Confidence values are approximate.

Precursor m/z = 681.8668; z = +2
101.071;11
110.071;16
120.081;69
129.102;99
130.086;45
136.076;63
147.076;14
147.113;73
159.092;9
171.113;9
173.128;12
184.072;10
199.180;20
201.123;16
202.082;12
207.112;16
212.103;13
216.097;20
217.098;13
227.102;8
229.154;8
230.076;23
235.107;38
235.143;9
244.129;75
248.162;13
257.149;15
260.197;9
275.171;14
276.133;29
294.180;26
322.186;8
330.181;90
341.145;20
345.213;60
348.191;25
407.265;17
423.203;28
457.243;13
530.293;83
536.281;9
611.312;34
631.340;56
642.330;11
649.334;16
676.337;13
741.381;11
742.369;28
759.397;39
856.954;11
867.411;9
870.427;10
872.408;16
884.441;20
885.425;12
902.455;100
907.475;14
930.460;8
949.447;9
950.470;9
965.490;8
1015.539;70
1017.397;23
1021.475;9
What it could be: {"FSIIE[Methyl]QTPSAGAK": "90%"}
Mass error: -0.0 ppm; Explained intensity: 57%; Bonds covered: 8 of 12; Precursor neutral mass: 1361.719 Da; Order not fixed by the main ion series: F1-S2, P8-A10, G11-A12
Annotated peaks: 101.071 immonium Q | 120.081 immonium F | 129.102 y1-H2O | 130.086 y1-NH3 | 147.113 y1 | 201.123 y2-NH3 | 207.112 a2 | 216.097 int. SAG | 217.098 b2-H2O | 229.154 int. IE[Methyl]-CO | 235.107 b2 | 257.149 int. IE[Methyl] | 275.171 y3 | 330.181 b3-H2O | 348.191 b3 | 530.293 y6 | 631.340 y7 | 741.381 y8-H2O | 742.369 y8-NH3 | 759.397 y8 | 884.441 y9-H2O | 885.425 y9-NH3 | 902.455 y9 | 1015.539 y10

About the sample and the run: The sample material stems from Maribacter sp. MAR_2009_72. Sample details: strain: MAR_2009_72 (DSM 29384); material: cells; medium: HaHa_100V with 0.3 g/L casamino acids; treatment: galactose; dose: 2 g/L; time: harvest at OD600 0.25. Peptides were generated by digestion with trypsin. Instrument and fragmentation method: Q Exactive HF, HCD.